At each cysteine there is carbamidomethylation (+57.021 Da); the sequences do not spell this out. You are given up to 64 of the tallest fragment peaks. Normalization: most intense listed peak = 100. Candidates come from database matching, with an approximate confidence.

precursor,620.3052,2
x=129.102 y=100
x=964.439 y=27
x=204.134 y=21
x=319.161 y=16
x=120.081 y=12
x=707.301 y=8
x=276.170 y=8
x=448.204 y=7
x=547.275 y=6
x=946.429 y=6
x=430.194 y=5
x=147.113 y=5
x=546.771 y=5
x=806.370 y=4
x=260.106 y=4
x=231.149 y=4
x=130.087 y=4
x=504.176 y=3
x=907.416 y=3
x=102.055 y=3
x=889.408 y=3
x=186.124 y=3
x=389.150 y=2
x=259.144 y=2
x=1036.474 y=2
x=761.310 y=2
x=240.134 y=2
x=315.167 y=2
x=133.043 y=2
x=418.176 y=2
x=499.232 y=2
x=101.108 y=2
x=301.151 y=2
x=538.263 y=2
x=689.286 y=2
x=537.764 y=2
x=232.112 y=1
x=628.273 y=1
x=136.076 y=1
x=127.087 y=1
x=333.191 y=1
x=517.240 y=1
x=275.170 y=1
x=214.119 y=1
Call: FKGTVCVEN[+0.9840]GK
Match probability: 99%
Next best: -
Formula: C53H86N14O18S; Error: -0.5 ppm; Neutral mass: 1238.596 Da; Residues the ladder does not order: none
Annotation: 129.102 y1-18, 964.439 y9, 204.134 y2, 319.161 y3, 120.081 immonium F, 707.301 y6, 276.170 b2, 448.204 y4, 547.275 y5, 946.429 y9-18, 430.194 y4-18, 147.113 y1, 546.771 y10^2, 806.370 y7, 260.106 internal-VC, 130.087 y1-17, 504.176 internal-CVEN[+0.9840], 907.416 y8, 102.055 immonium E, 889.408 y8-18, 186.124 y2-18, 389.150 internal-CVE, 259.144 b2-17, 1036.474 b9, 133.043 immonium C(cam), 418.176 internal-GTVC, 101.108 immonium K, 301.151 y3-18, 538.263 y10-18^2 isotope, 689.286 y6-18, 537.764 y10-18^2, 232.112 internal-VC-28, 333.191 b3

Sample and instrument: The biological material was derived from Xenopus tropicalis. Analysis was carried out on LTQ Orbitrap Elite.